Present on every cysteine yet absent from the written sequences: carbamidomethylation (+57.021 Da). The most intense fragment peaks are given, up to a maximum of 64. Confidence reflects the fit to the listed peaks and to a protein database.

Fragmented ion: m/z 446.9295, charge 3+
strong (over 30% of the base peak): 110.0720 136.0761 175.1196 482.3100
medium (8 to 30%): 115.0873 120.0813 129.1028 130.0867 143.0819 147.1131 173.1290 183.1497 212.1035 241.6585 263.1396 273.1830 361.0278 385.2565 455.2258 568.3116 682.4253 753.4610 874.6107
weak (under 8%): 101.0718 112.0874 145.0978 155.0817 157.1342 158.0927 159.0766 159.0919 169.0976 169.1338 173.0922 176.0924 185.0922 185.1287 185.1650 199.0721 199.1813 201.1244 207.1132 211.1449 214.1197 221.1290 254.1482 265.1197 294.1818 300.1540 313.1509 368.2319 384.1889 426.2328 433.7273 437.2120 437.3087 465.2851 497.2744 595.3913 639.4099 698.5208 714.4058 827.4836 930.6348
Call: AAATGTLASLPPLR, 0.99
Precursor mass error: -0.0 ppm; Share of listed intensity explained: 54%; Cleavages seen: 8 of 13; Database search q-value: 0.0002
Peak labels:
* 175.1196 = y1
* 385.2565 = y3
* 482.3100 = y4
* 241.6585 = y4 2+
* 595.3913 = y5
* 682.4253 = y6
* 753.4610 = y7
* 143.0819 = b2
* 214.1197 = b3
* 158.0927 = y1-NH3
* 368.2319 = y3-NH3
* 465.2851 = y4-NH3
* 455.2258 = b6-H2O
* 568.3116 = b7-H2O
* 115.0873 = a2
* 145.0978 = int AT-CO
* 155.0817 = int AT-H2O
* 157.1342 = int LA-CO
* 159.0766 = int TG
* 173.0922 = int AT
* 173.1290 = int SL-CO
* 183.1497 = int LP-CO
* 185.1287 = int LA
* 201.1244 = int SL
* 211.1449 = int LP
* 112.0874 = immonium R-NH3

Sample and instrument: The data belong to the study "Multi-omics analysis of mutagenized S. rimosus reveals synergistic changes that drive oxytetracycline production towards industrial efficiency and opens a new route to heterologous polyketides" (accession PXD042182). Organism: Streptomyces rimosus subsp. rimosus. The sample was digested using trypsin. Which instrument? Q Exactive HF. The peak lists were processed by MaxQuant, which moves fragments of known charge to their 1+ m/z.